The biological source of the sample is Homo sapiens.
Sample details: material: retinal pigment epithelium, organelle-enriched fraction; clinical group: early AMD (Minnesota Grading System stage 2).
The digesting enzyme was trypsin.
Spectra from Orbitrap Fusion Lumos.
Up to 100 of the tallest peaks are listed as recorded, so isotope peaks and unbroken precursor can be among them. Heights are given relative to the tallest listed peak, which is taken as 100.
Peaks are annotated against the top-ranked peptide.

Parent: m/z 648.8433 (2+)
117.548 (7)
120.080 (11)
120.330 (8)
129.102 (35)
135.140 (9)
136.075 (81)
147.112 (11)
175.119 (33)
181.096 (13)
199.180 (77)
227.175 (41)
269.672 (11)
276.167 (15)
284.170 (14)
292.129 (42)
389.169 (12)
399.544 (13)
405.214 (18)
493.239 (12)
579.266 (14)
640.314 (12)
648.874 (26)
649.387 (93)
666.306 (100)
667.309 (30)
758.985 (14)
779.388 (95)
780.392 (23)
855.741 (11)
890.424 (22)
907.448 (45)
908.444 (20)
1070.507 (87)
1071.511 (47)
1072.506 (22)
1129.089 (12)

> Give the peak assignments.
136.075 (immonium Y), 175.119 (y1), 199.180 (a2), 227.175 (b2), 276.167 (y2), 292.129 (internal YQ), 405.214 (internal IYQ), 666.306 (y6), 667.309 (y6 M+1), 779.388 (y7), 780.392 (y7 M+1), 890.424 (y8-NH3), 907.448 (y8), 908.444 (y8 M+1), 1070.507 (y9), 1071.511 (y9 M+1), 1072.506 (y9 M+2)

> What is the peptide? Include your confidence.
LIYQISSSETR, secure, 99%

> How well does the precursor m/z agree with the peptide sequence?
The mass error is -0.1 ppm, as the calculated m/z is 648.8433.